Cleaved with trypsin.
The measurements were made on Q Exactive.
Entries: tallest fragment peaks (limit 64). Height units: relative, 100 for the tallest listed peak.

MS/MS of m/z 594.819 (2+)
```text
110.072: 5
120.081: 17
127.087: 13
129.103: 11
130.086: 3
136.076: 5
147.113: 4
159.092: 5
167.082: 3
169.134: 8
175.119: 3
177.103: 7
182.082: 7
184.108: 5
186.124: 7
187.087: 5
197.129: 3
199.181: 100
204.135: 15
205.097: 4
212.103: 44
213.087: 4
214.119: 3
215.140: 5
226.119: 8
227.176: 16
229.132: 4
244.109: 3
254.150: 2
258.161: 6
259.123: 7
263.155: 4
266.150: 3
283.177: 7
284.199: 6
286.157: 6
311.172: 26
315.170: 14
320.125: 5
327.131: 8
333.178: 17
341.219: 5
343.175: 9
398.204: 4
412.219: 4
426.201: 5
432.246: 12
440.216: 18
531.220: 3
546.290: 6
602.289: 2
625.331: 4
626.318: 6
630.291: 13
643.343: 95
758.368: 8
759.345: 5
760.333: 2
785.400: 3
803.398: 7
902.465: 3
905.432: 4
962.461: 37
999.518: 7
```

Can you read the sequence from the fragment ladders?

Neutral precursor mass: 1187.623 Da, from m/z 594.819 at charge 2+.

y series | from C-terminus | start H2O + H+ (19.018):
y1 147.113: +128.095 = K
y2 204.135: +57.022 = G
y3 333.178: +129.043 = E
y4 432.246: +99.068 = V
y ion 758.368: +326.122 = possibly Y + Y
y ion 905.432: +147.064 = F
y ion 962.461: +57.029 = G
MH+ - last y ion: 226.17 = possibly L/I + L/I

Start at 1.007 (a proton) and follow the b series from the N-terminus:
b2 227.176: +226.169 = possibly L/I + L/I
b3 284.199: +57.023 = G
b5 546.290: +262.091 = maybe D + F, or M + M; order not shown
b6 643.343: +97.053 = P

Across the two ladders, b 546.290 to the complement of y 758.368: 115.02 = D
Across the two ladders, b 643.343 to the complement of y 432.246: 114.05 = N

What the steps support is [226.169 Da]GFDPNVEGK; they leave the rest open.

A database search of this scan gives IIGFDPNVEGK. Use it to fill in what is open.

226.169 = II (calculated 226.168)
Total: 1187.619 Da calculated, 1187.623 Da from the precursor.

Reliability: near certain, 99%
Explained peaks: {"147.113": "y1", "204.135": "y2", "333.178": "y3", "432.246": "y4", "758.368": "y7", "905.432": "y8", "962.461": "y9", "227.176": "b2", "284.199": "b3", "546.290": "b5", "643.343": "b6", "129.103": "y1-H2O", "130.086": "y1-NH3", "186.124": "y2-H2O", "315.170": "y3-H2O", "626.318": "y6-NH3", "625.331": "b6-H2O", "199.181": "a2", "177.103": "int. GF-CO", "184.108": "int. PN-CO", "205.097": "int. GF", "212.103": "int. PN", "213.087": "int. DP", "214.119": "int. NV", "311.172": "int. PNV", "320.125": "int. GFD", "327.131": "int. DPN", "426.201": "int. DPNV", "440.216": "int. PNVE", "120.081": "imm F"}